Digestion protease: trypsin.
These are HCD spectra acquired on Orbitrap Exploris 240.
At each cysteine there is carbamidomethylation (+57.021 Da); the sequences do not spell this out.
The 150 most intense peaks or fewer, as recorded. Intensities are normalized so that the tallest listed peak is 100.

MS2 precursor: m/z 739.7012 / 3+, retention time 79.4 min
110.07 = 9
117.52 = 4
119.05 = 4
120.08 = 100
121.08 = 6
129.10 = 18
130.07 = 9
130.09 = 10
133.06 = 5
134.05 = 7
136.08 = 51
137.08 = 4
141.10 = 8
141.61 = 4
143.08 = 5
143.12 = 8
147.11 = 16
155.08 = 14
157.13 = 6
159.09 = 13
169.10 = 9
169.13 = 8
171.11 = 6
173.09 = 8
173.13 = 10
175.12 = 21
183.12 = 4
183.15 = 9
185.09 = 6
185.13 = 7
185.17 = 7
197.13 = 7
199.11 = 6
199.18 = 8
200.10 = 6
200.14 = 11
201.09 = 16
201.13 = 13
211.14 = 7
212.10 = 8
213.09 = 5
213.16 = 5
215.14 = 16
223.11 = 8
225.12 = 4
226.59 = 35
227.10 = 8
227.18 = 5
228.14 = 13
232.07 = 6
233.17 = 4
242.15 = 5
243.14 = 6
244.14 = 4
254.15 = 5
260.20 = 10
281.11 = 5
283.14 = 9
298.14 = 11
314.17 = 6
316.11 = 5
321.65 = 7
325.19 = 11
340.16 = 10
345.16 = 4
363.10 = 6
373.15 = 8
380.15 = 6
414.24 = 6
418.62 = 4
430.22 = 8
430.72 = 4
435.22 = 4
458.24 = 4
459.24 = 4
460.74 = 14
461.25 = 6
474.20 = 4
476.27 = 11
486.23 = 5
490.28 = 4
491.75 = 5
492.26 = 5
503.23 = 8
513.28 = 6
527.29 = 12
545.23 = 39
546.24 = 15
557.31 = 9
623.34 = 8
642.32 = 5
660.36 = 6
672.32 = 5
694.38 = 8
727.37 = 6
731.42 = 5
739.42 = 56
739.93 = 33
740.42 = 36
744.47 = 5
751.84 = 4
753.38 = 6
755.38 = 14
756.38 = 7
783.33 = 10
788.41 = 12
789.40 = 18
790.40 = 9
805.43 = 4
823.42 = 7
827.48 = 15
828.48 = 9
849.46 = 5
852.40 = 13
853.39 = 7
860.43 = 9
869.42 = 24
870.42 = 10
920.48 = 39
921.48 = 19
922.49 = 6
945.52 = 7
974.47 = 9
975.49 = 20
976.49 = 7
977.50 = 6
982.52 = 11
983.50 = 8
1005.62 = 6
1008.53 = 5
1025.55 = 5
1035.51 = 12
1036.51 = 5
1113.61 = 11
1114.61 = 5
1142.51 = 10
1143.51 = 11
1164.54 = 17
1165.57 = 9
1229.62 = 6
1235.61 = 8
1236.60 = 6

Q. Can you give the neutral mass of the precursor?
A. The expression (m/z − 1.00728) × 3 evaluates to 2216.082 Da.

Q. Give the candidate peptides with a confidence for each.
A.
1. PGGAFDPLNLAEDPEAFSELK - confident, 99%

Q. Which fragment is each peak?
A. 147.11 y1; 260.20 y2; 476.27 y4; 623.34 y5; 694.38 y6; 823.42 y7; 920.48 y8; 460.74 y8^2; 1035.51 y9; 1164.54 y10; 788.41 y14^2; 155.08 b2; 212.10 b3; 283.14 b4; 430.22 b5; 545.23 b6; 755.38 b8; 869.42 b9; 129.10 y1-18; 130.09 y1-17; 852.40 b9-17; 298.14 internal PEA; 314.17 internal LAE; 316.11 internal AED; 325.19 internal PLN; 120.08 immonium F; 121.08 immonium F isotope; 461.25 y8^2 isotope; 756.38 b8 isotope; 870.42 b9 isotope; 921.48 y8 isotope; 922.49 y8 2nd isotope; 1036.51 y9 isotope